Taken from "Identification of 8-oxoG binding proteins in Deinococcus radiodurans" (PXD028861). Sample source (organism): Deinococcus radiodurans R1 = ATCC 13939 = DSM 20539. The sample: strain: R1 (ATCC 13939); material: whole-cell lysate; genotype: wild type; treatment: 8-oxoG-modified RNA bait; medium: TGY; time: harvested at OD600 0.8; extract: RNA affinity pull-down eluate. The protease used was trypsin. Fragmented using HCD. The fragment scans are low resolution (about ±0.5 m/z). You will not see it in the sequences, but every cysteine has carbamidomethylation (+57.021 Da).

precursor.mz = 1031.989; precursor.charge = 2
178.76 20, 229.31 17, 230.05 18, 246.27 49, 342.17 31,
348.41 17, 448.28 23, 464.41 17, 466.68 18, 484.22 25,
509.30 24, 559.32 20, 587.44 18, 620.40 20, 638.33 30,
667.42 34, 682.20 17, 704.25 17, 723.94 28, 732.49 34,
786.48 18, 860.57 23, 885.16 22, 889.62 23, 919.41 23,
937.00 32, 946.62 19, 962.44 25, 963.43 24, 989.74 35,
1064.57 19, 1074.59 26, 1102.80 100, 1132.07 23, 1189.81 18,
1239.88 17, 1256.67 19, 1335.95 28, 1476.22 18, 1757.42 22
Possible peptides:
* [Gln->pyro-Glu]-QDFYTSVHIEKDEIEAR, probability 99%
Theoretical neutral mass: 2061.9643 Da; Share of listed intensity explained: 42%; Bonds covered: 9 of 16; Organism: Deinococcus radiodurans; Order not fixed by the main ion series: Q1-D2, F3-T5, S6-V7, E13-E15, A16-R17
Fragment annotation: 229.31 -> y2-NH3, 246.27 -> y2, 509.30 -> a4, 620.40 -> b5-H2O or y10++, 638.33 -> b5, 723.94 -> b12++, 732.49 -> y6, 860.57 -> y7, 919.41 -> y15++, 989.74 -> y8, 1074.59 -> b9, 1102.80 -> y9, 1239.88 -> y10